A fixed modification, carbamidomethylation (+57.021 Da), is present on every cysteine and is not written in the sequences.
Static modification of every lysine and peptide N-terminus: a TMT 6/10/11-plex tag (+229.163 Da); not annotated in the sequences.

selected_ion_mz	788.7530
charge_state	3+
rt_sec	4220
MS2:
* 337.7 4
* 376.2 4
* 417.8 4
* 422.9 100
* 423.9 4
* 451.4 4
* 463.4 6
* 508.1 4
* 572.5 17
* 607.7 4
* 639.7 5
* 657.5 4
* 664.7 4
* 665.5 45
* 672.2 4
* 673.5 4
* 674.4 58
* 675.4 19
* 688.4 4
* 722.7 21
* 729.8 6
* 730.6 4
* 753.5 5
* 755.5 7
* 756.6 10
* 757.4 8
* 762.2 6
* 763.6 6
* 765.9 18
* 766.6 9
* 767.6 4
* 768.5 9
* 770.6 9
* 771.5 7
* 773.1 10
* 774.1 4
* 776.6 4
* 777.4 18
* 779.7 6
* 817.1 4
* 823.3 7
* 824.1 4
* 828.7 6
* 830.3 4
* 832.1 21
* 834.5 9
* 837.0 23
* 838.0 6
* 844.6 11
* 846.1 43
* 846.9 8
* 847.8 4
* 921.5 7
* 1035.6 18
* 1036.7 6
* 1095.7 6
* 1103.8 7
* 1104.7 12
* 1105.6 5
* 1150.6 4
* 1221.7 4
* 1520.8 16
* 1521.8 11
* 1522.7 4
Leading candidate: KAAN(deam)GLEADNSCPNSK, probable, 95%
Mods: deamidation on N4; Elemental formula: C90[13C]12H169N24[15N]3O34S; Theoretical neutral mass: 2363.2360 Da; Explained intensity: 63%; Backbone bonds with an ion: 10 of 15; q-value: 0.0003; Source protein: Leucine zipper protein 1 (LUZP1, Q86V48); Measured neutral mass: 2363.237 Da
Peaks accounted for: 376.2: y1; 463.4: y2; 674.4: y4; 834.5: y5; 417.8: y5(2+); 921.5: y6; 1035.6: y7; 1150.6: y8; 1221.7: y9; 1520.8: y12; 844.6: b4; 422.9: b4(2+); 451.4: b5(2+); 572.5: b7(2+); 665.5: b9(2+); 722.7: b10(2+); 765.9: b11(2+); 846.1: b12(2+); 657.5: y4-NH3; 837.0: b12-H2O(2+); 675.4: y4 M+1; 1036.7: y7 M+1; 1521.8: y12 M+1

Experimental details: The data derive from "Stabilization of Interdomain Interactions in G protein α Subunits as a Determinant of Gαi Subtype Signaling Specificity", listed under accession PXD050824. The sample is from Homo sapiens. Cleaved with trypsin. The measurements used Orbitrap Fusion as the mass spectrometer and CID for fragmentation. Low-resolution MS/MS; allow 0.5 m/z on fragment masses.